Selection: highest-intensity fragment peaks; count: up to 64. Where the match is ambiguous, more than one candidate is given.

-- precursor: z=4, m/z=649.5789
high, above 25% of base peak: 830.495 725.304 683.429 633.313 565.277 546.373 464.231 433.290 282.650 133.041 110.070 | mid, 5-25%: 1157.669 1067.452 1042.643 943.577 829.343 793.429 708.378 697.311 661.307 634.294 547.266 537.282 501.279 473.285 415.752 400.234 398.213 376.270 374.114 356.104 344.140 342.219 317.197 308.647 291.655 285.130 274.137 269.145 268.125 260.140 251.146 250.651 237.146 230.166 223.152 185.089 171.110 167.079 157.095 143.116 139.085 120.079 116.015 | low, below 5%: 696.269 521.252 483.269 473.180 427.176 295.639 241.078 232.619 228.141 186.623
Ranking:
1) (tmt)-SM(ox)TC(cam)PSTGLEEDVLFHIGK(tmt) (confidence 0.99)
Modified residues: a TMT 6/10/11-plex tag on the N-terminus, oxidation on M2, carbamidomethylation on C4 and a TMT 6/10/11-plex tag on K19
Molecular formula: C107[13C]8H185N25[15N]2O36S2
Calculated mass: 2594.3126 Da
Precursor error: -10.0 ppm
Intensity explained: 80%
Backbone bonds with an ion: 15 of 18
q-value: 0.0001
Stretches of unproven order: P5-T7
Labelled peaks: 110.070 imm. H, 120.079 imm. F, 133.041 imm. C(cam), 143.116 internal GL-CO, 157.095 internal PS-CO, 167.079 internal PS-H2O, 171.110 internal GL, 185.089 internal PS, 223.152 internal HI-CO, 230.166 tag ion, 251.146 internal HI, 285.130 internal FH, 317.197 b1, 342.219 y4²⁺, 344.140 internal EDV, 356.104 internal EED-H2O, 374.114 internal EED, 376.270 y1, 398.213 internal LFH, 400.234 b2-CH4SO, 415.752 y5²⁺, 433.290 y2, 464.231 b2, 473.180 internal EEDV, 501.279 b3-CH4SO, 537.282 a3, 546.373 y3, 547.266 b3-H2O, 565.277 b3, 661.307 b4-CH4SO, 683.429 y4, 697.311 a4, 708.378 y10²⁺, 725.304 b4, 793.429 y12²⁺, 830.495 y5, 943.577 y6, 1042.643 y7, 1067.452 b8, 1157.669 y8

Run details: The sample originates from Mus musculus. The sample: run type: fraction series; material: striatum; mixed conditions: vehicle + L-dopa and sitagliptin + L-dopa; fraction: fraction 01. Enzymatic digestion was performed using trypsin. The peptide ions were fragmented by HCD; the mass spectrometer was Orbitrap Exploris 240.